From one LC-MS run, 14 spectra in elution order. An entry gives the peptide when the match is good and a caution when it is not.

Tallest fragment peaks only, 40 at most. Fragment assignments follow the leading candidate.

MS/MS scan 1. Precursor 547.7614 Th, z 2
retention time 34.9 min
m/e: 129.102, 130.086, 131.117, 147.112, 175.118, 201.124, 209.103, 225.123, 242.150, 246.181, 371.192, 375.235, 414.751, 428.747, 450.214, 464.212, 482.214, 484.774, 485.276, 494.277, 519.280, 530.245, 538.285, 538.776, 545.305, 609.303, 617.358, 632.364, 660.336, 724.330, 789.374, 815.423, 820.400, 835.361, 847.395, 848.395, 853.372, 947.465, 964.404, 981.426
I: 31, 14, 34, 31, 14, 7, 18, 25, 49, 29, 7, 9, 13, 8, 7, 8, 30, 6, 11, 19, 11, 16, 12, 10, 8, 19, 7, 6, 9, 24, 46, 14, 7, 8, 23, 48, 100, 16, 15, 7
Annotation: 175.12 is y1 +R, 375.24 is y3 +TV, 609.30 is y5 +SM[Oxidation], 724.33 is y6 +D, 853.37 is y7 +E, 981.43 is y8 +Q, 242.15 is b2 +LQ, 371.19 is b3 +E, 545.31 is y5-CH4SO, 789.37 is y7-CH4SO, 835.36 is y7-H2O, 964.40 is y8-NH3, 482.21 is y8-H2O++, 225.12 is b2-NH3
Top hit: LQEDSM[Oxidation]TVR
Estimated probability: 0.99
Other candidates: none found
Mods: oxidation on M6
Error: +0.8 ppm
Matched intensity: 46%

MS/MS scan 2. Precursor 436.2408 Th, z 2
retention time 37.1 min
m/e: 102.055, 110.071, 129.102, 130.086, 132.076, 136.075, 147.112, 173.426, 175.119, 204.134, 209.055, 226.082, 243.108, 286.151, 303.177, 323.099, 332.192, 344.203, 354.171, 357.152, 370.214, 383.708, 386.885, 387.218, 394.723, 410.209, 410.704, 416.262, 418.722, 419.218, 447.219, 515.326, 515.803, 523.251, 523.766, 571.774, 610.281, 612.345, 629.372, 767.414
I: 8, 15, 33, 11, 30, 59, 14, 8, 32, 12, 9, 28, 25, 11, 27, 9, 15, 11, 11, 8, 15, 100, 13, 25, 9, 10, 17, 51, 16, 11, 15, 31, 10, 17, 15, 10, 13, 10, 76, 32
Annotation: 175.12 is y1 +R, 303.18 is y2 +Q, 416.26 is y3 +L, 515.33 is y4 +V, 629.37 is y5 +N, 243.11 is b2 +NQ, 357.15 is b3 +N, 286.15 is y2-NH3, 612.35 is y5-NH3, 226.08 is b2-NH3
Top hit: NQNVLQR
Estimated probability: 0.99
Other candidates: none found
Mods: none
Error: -0.1 ppm
Matched intensity: 34%
Species: [Clostridium] asparagiforme

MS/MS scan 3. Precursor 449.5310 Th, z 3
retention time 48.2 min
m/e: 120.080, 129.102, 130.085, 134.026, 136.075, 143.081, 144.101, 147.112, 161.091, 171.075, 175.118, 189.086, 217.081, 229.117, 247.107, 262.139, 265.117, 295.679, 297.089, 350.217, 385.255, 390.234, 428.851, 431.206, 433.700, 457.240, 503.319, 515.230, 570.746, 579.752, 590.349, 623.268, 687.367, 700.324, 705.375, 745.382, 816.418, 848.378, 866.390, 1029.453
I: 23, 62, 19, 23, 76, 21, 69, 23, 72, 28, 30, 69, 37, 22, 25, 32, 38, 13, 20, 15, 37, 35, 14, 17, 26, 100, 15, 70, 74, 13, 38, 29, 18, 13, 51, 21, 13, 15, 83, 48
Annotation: 147.11 is y1 +K, 262.14 is y2 +D, 390.23 is y3 +K, 503.32 is y4 +L, 590.35 is y5 +S, 295.68 is y5++, 705.38 is y6 +D, 866.39 is y7 +C[+58.0055], 433.70 is y7++, 1029.45 is y8 +Y, 515.23 is y8++, 579.75 is y9++ +E, 623.27 is y10++ +S, 189.09 is b2 +TS, 129.10 is y1-H2O, 130.09 is y1-NH3, 687.37 is y6-H2O, 848.38 is y7-H2O, 570.75 is y9-H2O++, 171.08 is b2-H2O, 161.09 is a2, 217.08 is SE internal, 136.08 is immonium Y
Top hit: TSEYC[+58.0055]DSLKDK
Estimated probability: 0.90
Other candidates: none found
Species: Enterocloster hominis

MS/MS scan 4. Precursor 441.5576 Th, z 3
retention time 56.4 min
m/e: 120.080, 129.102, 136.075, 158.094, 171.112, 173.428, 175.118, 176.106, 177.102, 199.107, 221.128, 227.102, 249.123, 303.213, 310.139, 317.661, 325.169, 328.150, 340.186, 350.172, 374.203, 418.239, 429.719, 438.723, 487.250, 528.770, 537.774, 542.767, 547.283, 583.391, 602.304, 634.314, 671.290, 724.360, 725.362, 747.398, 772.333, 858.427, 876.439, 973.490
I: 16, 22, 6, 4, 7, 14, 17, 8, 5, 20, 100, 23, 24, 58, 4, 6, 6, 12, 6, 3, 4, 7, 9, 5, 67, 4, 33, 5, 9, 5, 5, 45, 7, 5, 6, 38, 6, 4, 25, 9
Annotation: 175.12 is y1 +R, 303.21 is y2 +K, 418.24 is y3 +D, 547.28 is y4 +E, 634.31 is y5 +S, 317.66 is y5++, 747.40 is y6 +I, 374.20 is y6++, 876.44 is y7 +E, 438.72 is y7++, 973.49 is y8 +P, 487.25 is y8++, 325.17 is y8+++, 537.77 is y9++ +T, 249.12 is b2 +TF, 350.17 is b3 +T, 158.09 is y1-NH3, 858.43 is y7-H2O, 429.72 is y7-H2O++, 528.77 is y9-H2O++, 602.30 is y10-H2O++, 221.13 is a2, 171.11 is TP-CO internal, 199.11 is TP internal, 227.10 is PE internal, 310.14 is TPE-H2O internal, 328.15 is TPE internal, 340.19 is PEI internal, 671.29 is PEISED internal, 120.08 is immonium F
Top hit: TFTPEISEDKR
Estimated probability: 0.99
Other candidates: none found
Mods: none
Error: -0.3 ppm
Matched intensity: 87%
Species: Enterocloster hominis

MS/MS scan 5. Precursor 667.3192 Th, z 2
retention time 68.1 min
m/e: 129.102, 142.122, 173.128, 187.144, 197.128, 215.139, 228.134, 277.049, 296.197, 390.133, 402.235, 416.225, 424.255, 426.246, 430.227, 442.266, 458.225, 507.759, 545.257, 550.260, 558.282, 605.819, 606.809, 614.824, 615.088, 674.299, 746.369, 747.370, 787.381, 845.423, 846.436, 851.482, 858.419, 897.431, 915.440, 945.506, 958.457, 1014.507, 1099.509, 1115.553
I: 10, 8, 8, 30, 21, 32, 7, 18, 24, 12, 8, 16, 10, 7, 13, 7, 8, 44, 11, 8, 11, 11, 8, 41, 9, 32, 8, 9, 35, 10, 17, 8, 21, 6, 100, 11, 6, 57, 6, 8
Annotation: 402.24 is y4, 746.37 is y7 +TDQ, 277.05 is b2 +C[+58.0055]D, 390.13 is b3 +L, 129.10 is y1-H2O
Top hit: C[+58.0055]DLVVTDQPTGK
Estimated probability: 0.45
Other candidates: C[+58.0055]DIVVTDQPTGK (0.45)

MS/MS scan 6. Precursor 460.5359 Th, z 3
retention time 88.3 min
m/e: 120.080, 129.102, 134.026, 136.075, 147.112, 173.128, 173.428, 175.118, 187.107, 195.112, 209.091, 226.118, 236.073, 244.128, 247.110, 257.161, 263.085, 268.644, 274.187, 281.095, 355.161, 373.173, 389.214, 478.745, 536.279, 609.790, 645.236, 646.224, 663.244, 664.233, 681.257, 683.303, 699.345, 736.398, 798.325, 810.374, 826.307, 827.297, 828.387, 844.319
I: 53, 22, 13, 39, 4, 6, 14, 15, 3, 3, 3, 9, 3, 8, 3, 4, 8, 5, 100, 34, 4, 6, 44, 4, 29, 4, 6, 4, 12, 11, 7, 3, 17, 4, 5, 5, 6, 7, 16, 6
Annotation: 175.12 is y1 +R, 274.19 is y2 +V, 389.21 is y3 +D, 195.11 is y3++, 536.28 is y4 +F, 268.64 is y4++, 699.35 is y5 +Y, 828.39 is y6 +E, 478.75 is y7++ +K, 609.79 is y9++ +FD, 681.26 is b5, 844.32 is b6 +Y, 257.16 is y2-NH3, 810.37 is y6-H2O, 663.24 is b5-H2O, 664.23 is b5-NH3, 826.31 is b6-H2O, 827.30 is b6-NH3, 134.03 is a1, 281.10 is a2, 244.13 is DK internal, 355.16 is DKE-H2O internal, 373.17 is DKE internal, 120.08 is immonium F, 136.08 is immonium Y
Top hit: C[+58.0055]FDKEYFDVR
Estimated probability: 0.90
Other candidates: none found
Species: Enterocloster hominis

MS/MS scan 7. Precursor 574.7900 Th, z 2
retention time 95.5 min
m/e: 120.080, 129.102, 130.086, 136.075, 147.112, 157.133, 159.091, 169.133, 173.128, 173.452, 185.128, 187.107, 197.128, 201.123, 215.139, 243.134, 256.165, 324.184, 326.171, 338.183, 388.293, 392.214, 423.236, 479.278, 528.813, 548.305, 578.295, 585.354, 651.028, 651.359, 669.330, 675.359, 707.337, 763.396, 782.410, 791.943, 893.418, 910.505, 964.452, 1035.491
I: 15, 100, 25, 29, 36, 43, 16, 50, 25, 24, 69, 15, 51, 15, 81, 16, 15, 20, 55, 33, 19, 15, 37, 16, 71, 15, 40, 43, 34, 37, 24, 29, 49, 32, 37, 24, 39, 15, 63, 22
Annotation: 147.11 is y1 +K, 392.21 is y4 +GST, 578.30 is y5 +W, 707.34 is y6 +E, 893.42 is y7 +W, 964.45 is y8 +A, 1035.49 is y9 +A, 185.13 is b2 +LA, 256.17 is b3 +A, 129.10 is y1-H2O, 130.09 is y1-NH3, 157.13 is a2, 159.09 is immonium W
Top hit: LAAWEWGSTK
Estimated probability: 0.99
Other candidates: none found
Mods: none
Error: -0.7 ppm
Matched intensity: 38%
Species: Enterocloster hominis

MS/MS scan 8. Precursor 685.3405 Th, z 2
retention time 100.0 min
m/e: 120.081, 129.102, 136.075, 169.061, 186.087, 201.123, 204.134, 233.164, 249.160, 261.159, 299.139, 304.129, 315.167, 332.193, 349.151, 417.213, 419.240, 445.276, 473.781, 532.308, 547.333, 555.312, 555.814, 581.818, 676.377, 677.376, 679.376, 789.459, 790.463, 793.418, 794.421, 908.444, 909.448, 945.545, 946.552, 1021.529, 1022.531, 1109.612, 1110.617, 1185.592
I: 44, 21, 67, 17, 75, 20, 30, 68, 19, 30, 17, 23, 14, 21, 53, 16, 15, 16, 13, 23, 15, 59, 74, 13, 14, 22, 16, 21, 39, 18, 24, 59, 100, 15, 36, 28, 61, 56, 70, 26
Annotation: 204.13 is y2 +GK, 332.19 is y3 +Q, 445.28 is y4 +L, 532.31 is y5 +S, 679.38 is y6 +F, 793.42 is y7 +N, 908.44 is y8 +D, 1021.53 is y9 +L, 186.09 is b2 +AN, 349.15 is b3 +Y, 129.10 is y1-H2O, 315.17 is y3-NH3, 169.06 is b2-NH3, 120.08 is immonium F, 136.08 is immonium Y
Top hit: ANYLDNFSLQGK
Estimated probability: 0.99
Other candidates: none found
Mods: none
Error: -0.7 ppm
Matched intensity: 37%
Species: [Clostridium] asparagiforme
Another precursor seems to contribute: FIYGVLEKPFR [z=2] - 261.16 is b2, 419.24 is y3, 547.33 is y4, 676.38 is y5, 789.46 is y6, 945.55 is y8

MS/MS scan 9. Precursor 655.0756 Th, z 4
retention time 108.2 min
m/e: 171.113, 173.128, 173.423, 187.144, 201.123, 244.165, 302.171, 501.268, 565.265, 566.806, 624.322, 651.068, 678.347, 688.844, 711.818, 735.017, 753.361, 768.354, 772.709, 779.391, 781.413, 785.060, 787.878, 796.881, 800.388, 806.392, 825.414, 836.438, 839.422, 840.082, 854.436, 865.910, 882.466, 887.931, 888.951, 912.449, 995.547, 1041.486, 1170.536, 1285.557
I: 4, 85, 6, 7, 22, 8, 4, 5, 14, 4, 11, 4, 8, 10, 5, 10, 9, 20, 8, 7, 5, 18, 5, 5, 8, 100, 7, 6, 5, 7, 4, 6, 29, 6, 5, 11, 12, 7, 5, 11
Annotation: 244.17 is y2 +PK, 565.27 is y5 +SM[Oxidation]S, 678.35 is y6 +L, 825.41 is y7 +F, 912.45 is y8 +S, 1041.49 is y9 +E, 1170.54 is y10 +E, 1285.56 is y11 +D, 711.82 is y12++ +H, 768.35 is y13++ +L, 735.02 is y19+++, 772.71 is y20+++ +L, 806.39 is y21+++ +T, 839.42 is y22+++ +V, 201.12 is b2 +TV, 302.17 is b3 +T, 501.27 is y5-CH4SO, 887.93 is b16-H2O++, 173.13 is a2, 171.11 is LG internal
Top hit: TVTLGIRPEDLHDEESFLSM[Oxidation]SPK
Estimated probability: 0.99
Other candidates: none found
Mods: oxidation on M20
Error: -0.3 ppm
Matched intensity: 67%

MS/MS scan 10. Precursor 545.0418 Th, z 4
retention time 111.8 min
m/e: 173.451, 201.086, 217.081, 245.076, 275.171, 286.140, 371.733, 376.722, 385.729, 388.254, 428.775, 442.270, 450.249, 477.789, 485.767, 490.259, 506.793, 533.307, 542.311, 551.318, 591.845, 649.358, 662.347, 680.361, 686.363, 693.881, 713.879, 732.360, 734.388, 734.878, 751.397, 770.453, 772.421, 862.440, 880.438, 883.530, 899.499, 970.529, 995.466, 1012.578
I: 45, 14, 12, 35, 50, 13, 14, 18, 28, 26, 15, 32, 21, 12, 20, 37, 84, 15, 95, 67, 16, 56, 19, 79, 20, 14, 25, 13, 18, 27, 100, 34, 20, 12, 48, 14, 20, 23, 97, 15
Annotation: 275.17 is y3 +GAK, 388.25 is y4 +L, 551.32 is y5 +Y, 680.36 is y6 +E, 751.40 is y7 +A, 880.44 is y8 +E, 995.47 is y9 +D, 770.45 is b7, 385.73 is b7++, 883.53 is b8 +I, 442.27 is b8++, 1012.58 is b9 +E, 506.79 is b9++, 542.31 is b10++ +A, 591.85 is b11++ +V, 649.36 is b12++ +D, 713.88 is b13++ +E, 662.35 is y6-H2O, 376.72 is b7-H2O++, 533.31 is b10-H2O++, 201.09 is AE internal, 217.08 is DE-CO internal, 245.08 is DE internal, 286.14 is AVD internal
Top hit: RKAEATLIEAVDEAEYLGAK
Estimated probability: 0.99
Other candidates: none found
Mods: none
Error: +0.2 ppm
Matched intensity: 75%
Species: Enterocloster citroniae

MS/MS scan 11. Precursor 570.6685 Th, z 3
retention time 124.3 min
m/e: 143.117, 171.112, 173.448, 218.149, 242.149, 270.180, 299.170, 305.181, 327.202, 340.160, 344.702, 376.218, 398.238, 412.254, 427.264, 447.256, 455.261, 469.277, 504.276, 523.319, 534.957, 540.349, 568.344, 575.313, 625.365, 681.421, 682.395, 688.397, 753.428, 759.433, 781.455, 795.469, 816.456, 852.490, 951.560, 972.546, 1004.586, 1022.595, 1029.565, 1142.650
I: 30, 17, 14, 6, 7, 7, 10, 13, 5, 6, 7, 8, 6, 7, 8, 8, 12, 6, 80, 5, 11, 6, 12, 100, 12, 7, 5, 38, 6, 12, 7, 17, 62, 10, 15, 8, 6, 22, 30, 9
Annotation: 218.15 is y2 +AK, 305.18 is y3 +S, 376.22 is y4 +A, 447.26 is y5 +A, 504.28 is y6 +G, 575.31 is y7 +A, 688.40 is y8 +I, 344.70 is y8++, 759.43 is y9 +A, 816.46 is y10 +G, 972.55 is y12 +GV, 1029.57 is y13 +G, 1142.65 is y14 +L, 171.11 is b2 +GI, 270.18 is b3 +V, 327.20 is b4 +G, 455.26 is b6 +GA, 568.34 is b7 +L, 681.42 is b8 +L, 795.47 is b10 +GG, 951.56 is b12 +VG, 1022.60 is b13 +A, 1004.59 is b13-H2O, 143.12 is a2, 427.26 is a6, 540.35 is a7, 242.15 is GAL internal, 299.17 is GGAL internal
Top hit: GIVGGALLGGVGAIAGAASAK
Estimated probability: 0.99
Other candidates: none found
Mods: none
Error: +0.1 ppm
Matched intensity: 85%
Species: [Clostridium] asparagiforme

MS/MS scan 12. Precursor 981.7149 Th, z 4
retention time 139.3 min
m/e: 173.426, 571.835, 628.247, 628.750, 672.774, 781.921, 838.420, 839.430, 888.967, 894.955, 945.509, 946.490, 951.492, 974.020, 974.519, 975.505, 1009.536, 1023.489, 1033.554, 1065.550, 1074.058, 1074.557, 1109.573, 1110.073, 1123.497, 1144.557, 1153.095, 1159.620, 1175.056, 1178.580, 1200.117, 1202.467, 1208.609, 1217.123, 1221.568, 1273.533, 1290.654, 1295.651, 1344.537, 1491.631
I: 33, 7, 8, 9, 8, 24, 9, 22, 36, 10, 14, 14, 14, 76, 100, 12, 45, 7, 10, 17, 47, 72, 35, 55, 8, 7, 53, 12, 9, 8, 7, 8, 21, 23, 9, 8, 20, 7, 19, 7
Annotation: 571.84 is y10++, 781.92 is y14++, 839.43 is y15++ +D, 888.97 is y16++ +V, 945.51 is y17++ +L, 974.02 is y18++ +G, 1009.54 is y19++ +A, 1074.06 is y20++ +E, 1109.57 is y21++ +A, 1153.10 is y22++ +S, 1217.12 is y23++ +Q, 1290.65 is y24++ +F, 1202.47 is b11, 1344.54 is b13 +AA, 672.77 is b13++, 1065.55 is y20-NH3++, 1208.61 is y23-NH3++, 628.25 is b12-H2O++, 628.75 is b12-H2O++ iso1, 974.52 is y18++ iso1, 1074.56 is y20++ iso1, 1110.07 is y21++ iso1
Top hit: GNYTSKC[+58.0055]DTSSAAFQSAEAGLVDFTGDEASILGQIRR
Estimated probability: 0.90
Other candidates: none found
Species: [Clostridium] asparagiforme

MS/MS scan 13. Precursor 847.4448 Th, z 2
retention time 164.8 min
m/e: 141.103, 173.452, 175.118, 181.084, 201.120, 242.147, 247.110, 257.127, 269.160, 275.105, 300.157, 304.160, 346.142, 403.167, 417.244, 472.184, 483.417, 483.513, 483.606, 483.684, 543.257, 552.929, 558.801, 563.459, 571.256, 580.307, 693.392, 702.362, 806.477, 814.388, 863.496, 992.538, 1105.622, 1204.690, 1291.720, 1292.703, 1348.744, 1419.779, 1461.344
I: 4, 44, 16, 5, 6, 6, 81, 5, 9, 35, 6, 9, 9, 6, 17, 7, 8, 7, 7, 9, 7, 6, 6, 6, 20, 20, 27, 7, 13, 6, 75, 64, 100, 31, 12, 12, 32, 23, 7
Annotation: 175.12 is y1 +R, 304.16 is y2 +E, 417.24 is y3 +L, 580.31 is y4 +Y, 693.39 is y5 +L, 806.48 is y6 +L, 863.50 is y7 +G, 992.54 is y8 +E, 1105.62 is y9 +L, 1204.69 is y10 +V, 1291.72 is y11 +S, 1348.74 is y12 +G, 1419.78 is y13 +A, 275.11 is b2 +C[+58.0055]I, 346.14 is b3 +A, 403.17 is b4 +G, 472.18 is b5-H2O, 571.26 is b6-H2O, 247.11 is a2, 242.15 is IAG internal
Top hit: C[+58.0055]IAGSVLEGLLYLER
Estimated probability: 0.90
Other candidates: none found
Species: [Clostridium] asparagiforme

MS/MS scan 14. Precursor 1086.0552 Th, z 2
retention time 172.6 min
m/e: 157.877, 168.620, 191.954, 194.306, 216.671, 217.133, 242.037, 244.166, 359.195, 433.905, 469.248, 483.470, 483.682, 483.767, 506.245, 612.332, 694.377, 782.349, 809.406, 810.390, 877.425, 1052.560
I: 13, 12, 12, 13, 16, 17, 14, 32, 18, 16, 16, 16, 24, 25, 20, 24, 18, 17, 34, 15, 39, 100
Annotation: 244.17 is y2 +PK, 359.20 is y3 +D, 612.33 is y6 +PGV, 1052.56 is y10, 469.25 is b4, 877.43 is b7 +FNF, 782.35 is PFFNFE internal
Top hit: [Gln->pyro-Glu]-QLPFFNFEIPTELPGVDPK
Estimated probability: 0.90
Other candidates: none found
Mods: cyclisation to pyroglutamate on the N-terminus
Error: -1.3 ppm
Matched intensity: 48%
Species: [Clostridium] asparagiforme

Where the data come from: Sample conditions: material: cell lysate; treatment: vehicle (DMSO); time: 4 h. Proteolytic enzyme: trypsin. Which instrument? Orbitrap Fusion.